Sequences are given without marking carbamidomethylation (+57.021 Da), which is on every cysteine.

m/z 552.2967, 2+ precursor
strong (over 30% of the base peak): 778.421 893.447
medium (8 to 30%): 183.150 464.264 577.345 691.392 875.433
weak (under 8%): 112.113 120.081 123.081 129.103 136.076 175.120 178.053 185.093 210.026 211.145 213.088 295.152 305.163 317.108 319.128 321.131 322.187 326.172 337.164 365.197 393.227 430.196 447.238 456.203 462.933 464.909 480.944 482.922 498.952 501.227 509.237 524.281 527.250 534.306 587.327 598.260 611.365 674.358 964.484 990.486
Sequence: (+26.02)-LADSNIAAFR
Confidence: fairly confident
Also possible: nothing close
Mods: an acetaldehyde adduct on the N-terminus; Matched intensity: 81%; Cleavages seen: 9 of 9; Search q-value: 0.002; Species: Chlamydomonas reinhardtii; Measured neutral mass: 1102.579 Da; Residues whose order the peaks leave open: none
Peak labels: {"a1": 112.113, "imm. F": 120.081, "y1": 175.120, "a2": 183.150, "b2": 211.145, "y2-NH3": 305.163, "int(DSN)": 317.108, "y2": 322.187, "b3": 326.172, "y3": 393.227, "int(DSNI)": 430.196, "y4-NH3": 447.238, "y4": 464.264, "b5-H2O": 509.237, "b5": 527.250, "y5": 577.345, "y6-NH3": 674.358, "y6": 691.392, "y7": 778.421, "y8-H2O": 875.433, "y8": 893.447, "y9": 964.484}

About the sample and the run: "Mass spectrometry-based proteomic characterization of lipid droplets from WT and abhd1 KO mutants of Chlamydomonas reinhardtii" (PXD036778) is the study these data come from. Derived from Chlamydomonas reinhardtii. Sample conditions: material: isolated lipid droplets; treatment: nitrogen starvation; genotype: abhd1-1 knockout. The protease used was trypsin. The measurements were made on Q Exactive HF.